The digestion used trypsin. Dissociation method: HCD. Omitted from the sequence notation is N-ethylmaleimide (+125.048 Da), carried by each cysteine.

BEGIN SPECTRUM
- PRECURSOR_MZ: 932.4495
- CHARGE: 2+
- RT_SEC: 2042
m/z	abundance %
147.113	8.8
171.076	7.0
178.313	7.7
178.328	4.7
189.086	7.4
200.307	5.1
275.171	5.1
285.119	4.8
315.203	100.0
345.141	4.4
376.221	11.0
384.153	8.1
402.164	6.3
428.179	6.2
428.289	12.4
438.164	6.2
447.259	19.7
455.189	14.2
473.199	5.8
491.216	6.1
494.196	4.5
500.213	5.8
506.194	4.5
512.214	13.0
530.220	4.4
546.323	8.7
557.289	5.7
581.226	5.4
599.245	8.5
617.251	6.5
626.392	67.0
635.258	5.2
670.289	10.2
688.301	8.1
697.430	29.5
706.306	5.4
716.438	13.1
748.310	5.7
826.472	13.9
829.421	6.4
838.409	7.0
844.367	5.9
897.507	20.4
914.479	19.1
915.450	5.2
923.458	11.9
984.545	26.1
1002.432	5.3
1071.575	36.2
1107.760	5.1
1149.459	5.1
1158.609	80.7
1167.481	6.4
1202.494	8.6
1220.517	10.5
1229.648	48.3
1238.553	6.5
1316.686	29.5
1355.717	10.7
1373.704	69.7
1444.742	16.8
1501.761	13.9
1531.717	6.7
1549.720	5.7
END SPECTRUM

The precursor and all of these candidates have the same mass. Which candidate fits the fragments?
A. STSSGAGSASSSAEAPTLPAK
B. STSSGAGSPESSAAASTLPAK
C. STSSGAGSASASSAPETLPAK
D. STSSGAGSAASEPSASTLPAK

A - STSSGAGSASSSAEAPTLPAK.

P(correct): 0.99
Assignments:
- 147.11: y1
- 315.20: y3
- 428.29: y4
- 626.39: y6
- 697.43: y7
- 826.47: y8
- 897.51: y9
- 984.55: y10
- 1071.58: y11
- 1158.61: y12
- 1229.65: y13
- 1316.69: y14
- 1373.70: y15
- 1444.74: y16
- 1501.76: y17
- 838.41: y19²⁺
- 189.09: b2
- 491.22: b6
- 635.26: b8
- 706.31: b9
- 1167.48: b14
- 1549.72: b18
- 829.42: y19-H2O²⁺
- 171.08: b2-H2O
- 345.14: b4-H2O
- 402.16: b5-H2O
- 473.20: b6-H2O
- 530.22: b7-H2O
- 617.25: b8-H2O
- 688.30: b9-H2O
- 1149.46: b14-H2O
- 1220.52: b15-H2O
- 1531.72: b18-H2O
- 923.46: precursor-H2O²⁺